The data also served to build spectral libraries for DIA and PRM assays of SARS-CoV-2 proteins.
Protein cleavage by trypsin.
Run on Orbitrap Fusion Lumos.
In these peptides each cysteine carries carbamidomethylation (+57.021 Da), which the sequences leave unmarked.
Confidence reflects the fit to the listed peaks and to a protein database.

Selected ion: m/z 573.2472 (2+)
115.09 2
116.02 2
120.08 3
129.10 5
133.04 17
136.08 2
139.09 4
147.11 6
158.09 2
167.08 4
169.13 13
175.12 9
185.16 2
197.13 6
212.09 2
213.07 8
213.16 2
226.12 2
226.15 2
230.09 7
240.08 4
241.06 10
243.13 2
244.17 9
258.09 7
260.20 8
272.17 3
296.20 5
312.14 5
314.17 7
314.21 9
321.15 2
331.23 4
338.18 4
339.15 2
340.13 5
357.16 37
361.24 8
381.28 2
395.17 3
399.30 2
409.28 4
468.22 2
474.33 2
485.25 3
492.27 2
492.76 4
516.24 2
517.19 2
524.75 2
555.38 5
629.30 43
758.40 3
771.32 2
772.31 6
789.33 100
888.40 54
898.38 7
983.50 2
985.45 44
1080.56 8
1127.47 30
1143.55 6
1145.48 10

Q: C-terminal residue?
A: Arginine, R.

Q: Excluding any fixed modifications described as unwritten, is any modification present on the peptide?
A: Negative.

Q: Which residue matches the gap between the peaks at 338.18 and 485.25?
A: The gap equals 147.07 and corresponds to phenylalanine (F), which has a residue mass of 147.07.

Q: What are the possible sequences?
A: CPVCGSFYR
Estimated confidence: 0.99
Alternatives: none

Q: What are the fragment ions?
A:
mz,ion
175.12,y1
338.18,y2
485.25,y3
629.30,y5
789.33,y6
395.17,y6^2+
888.40,y7
985.45,y8
258.09,b2
357.16,b3
517.19,b4
158.09,y1-17
321.15,y2-17
468.22,y3-17
771.32,y6-18
772.31,y6-17
240.08,b2-18
339.15,b3-18
133.04,a1
230.09,a2
1145.48,p
169.13,PV-28 internal
197.13,PV internal
120.08,immonium F
136.08,immonium Y